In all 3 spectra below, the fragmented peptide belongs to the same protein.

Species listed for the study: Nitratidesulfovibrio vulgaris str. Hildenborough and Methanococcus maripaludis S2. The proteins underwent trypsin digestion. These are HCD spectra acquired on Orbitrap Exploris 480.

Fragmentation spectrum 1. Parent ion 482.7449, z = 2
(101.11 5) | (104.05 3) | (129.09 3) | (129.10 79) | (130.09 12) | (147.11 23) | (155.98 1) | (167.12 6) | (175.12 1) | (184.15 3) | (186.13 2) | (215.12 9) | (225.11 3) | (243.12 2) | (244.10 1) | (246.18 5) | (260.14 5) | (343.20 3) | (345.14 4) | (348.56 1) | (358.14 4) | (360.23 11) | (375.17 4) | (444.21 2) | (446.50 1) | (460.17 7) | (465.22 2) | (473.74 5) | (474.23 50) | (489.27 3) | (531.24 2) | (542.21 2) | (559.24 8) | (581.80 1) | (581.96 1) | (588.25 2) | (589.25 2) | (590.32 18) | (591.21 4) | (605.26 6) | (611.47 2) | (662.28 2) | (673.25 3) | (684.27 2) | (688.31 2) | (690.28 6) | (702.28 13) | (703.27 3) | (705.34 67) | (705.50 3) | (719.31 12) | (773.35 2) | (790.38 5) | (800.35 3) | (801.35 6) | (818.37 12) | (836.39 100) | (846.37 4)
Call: KMDTENVK
Reliability: near certain
Competing matches: n/a
Peak annotations: 101.11 -> a1; 104.05 -> immonium M; 129.10 -> y1-H2O; 130.09 -> y1-NH3; 147.11 -> y1; 243.12 -> b2-NH3; 244.10 -> int(EN); 246.18 -> y2; 260.14 -> b2; 343.20 -> y3-NH3; 345.14 -> int(TEN); 358.14 -> b3-NH3; 360.23 -> y3; 375.17 -> b3; 444.21 -> int(TENV); 460.17 -> int(DTEN); 473.74 -> p-H2O++; 474.23 -> p-NH3++; 489.27 -> y4; 590.32 -> y5; 605.26 -> b5; 688.31 -> y6-NH3; 702.28 -> b6-NH3; 705.34 -> y6; 719.31 -> b6; 790.38 -> a7; 801.35 -> b7-NH3; 818.37 -> b7; 836.39 -> y7

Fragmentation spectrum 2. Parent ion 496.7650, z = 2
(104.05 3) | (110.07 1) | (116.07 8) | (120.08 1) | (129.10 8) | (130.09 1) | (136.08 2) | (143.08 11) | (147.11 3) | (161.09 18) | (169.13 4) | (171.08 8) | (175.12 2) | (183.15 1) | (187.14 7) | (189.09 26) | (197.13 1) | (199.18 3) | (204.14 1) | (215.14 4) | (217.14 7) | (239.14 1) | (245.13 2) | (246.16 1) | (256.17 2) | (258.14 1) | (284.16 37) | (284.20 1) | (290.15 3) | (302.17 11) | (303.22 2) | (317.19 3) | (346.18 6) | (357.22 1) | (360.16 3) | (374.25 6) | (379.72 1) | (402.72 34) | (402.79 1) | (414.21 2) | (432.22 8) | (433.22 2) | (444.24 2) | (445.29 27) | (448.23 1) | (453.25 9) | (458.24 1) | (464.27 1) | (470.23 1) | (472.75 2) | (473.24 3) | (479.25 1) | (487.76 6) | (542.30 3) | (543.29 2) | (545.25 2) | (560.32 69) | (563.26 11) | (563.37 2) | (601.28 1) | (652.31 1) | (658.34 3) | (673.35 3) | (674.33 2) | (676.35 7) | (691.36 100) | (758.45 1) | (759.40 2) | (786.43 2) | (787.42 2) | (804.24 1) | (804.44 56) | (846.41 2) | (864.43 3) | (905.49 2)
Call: STLMDAARK
Reliability: very likely
Competing matches: STIMDAARK, long shot
Peak annotations, assuming the first: 104.05 -> immonium M; 129.10 -> y1-H2O; 130.09 -> y1-NH3; 143.08 -> int(AA); 147.11 -> y1; 161.09 -> a2; 171.08 -> b2-H2O; 187.14 -> int(TL-CO); 189.09 -> b2; 197.13 -> int(TL-H2O); 215.14 -> int(TL); 217.14 -> int(LM-CO); 245.13 -> int(LM); 284.16 -> b3-H2O; 302.17 -> b3; 303.22 -> y2; 346.18 -> y6++; 360.16 -> int(LMD); 374.25 -> y3; 402.72 -> y7++; 414.21 -> int(DAAR); 444.24 -> y8-H2O++; 445.29 -> y4; 453.25 -> y8++; 487.76 -> p-H2O++; 542.30 -> y5-H2O; 543.29 -> y5-NH3; 560.32 -> y5; 673.35 -> y6-H2O; 674.33 -> y6-NH3; 691.36 -> y6; 786.43 -> y7-H2O; 787.42 -> y7-NH3; 804.44 -> y7; 846.41 -> b8; 905.49 -> y8

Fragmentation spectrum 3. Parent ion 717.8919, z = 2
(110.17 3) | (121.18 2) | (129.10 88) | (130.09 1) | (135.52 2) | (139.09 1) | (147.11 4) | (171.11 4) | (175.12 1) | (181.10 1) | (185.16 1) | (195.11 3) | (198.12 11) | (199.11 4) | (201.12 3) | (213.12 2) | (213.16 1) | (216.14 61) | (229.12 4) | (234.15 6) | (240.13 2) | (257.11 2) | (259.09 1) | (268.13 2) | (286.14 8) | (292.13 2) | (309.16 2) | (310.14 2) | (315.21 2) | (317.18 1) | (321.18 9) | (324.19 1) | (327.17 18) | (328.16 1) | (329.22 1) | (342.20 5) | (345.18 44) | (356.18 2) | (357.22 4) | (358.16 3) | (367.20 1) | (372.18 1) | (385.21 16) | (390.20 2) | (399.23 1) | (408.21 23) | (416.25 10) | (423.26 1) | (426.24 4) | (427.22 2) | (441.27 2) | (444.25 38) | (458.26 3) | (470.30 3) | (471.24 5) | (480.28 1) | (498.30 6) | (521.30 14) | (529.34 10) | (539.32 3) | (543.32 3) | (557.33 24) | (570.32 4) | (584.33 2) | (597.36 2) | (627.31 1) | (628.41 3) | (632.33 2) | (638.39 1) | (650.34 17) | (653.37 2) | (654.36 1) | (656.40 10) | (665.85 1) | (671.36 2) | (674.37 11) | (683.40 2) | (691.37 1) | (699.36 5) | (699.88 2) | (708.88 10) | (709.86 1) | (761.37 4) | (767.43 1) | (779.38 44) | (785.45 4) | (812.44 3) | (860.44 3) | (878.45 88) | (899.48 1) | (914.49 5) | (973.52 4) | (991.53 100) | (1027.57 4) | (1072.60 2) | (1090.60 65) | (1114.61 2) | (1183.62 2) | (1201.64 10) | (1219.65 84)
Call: SKEVIVEEISSSK
Reliability: near certain
Competing matches: n/a
Peak annotations: 129.10 -> y1-H2O; 130.09 -> y1-NH3; 147.11 -> y1; 185.16 -> int(VI-CO); 198.12 -> b2-H2O; 199.11 -> b2-NH3; 201.12 -> int(IS); 213.16 -> int(VI); 216.14 -> b2; 229.12 -> int(EV); 234.15 -> y2; 259.09 -> int(EE); 317.18 -> a3; 321.18 -> y3; 324.19 -> int(EVI-H2O); 327.17 -> b3-H2O; 342.20 -> int(EVI); 345.18 -> b3; 357.22 -> int(KEV); 358.16 -> int(VEE); 372.18 -> int(EEI); 390.20 -> y4-H2O; 408.21 -> y4; 416.25 -> a4; 426.24 -> b4-H2O; 427.22 -> b4-NH3; 441.27 -> int(EVIV); 444.25 -> b4; 470.30 -> int(KEVI); 471.24 -> int(IVEE); 521.30 -> y5; 529.34 -> a5; 539.32 -> b5-H2O; 557.33 -> b5; 628.41 -> a6; 632.33 -> y6-H2O; 638.39 -> b6-H2O; 650.34 -> y6; 656.40 -> b6; 665.85 -> y12-NH3++; 674.37 -> y12++; 708.88 -> p-H2O++; 761.37 -> y7-H2O; 767.43 -> b7-H2O; 779.38 -> y7; 785.45 -> b7; 860.44 -> y8-H2O; 878.45 -> y8; 914.49 -> b8; 973.52 -> y9-H2O; 991.53 -> y9; 1027.57 -> b9; 1072.60 -> y10-H2O; 1090.60 -> y10; 1114.61 -> b10; 1183.62 -> b11-H2O; 1201.64 -> b11; 1219.65 -> y11

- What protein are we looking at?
  CBS domain-containing protein (MMP1251, Q6LXU6, Methanococcus maripaludis).

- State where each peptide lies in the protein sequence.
  SKEVIVEEISSSK (68-80), STLMDAARK (88-96), KMDTENVK (96-103).

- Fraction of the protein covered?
  29 of its 186 residues (16%).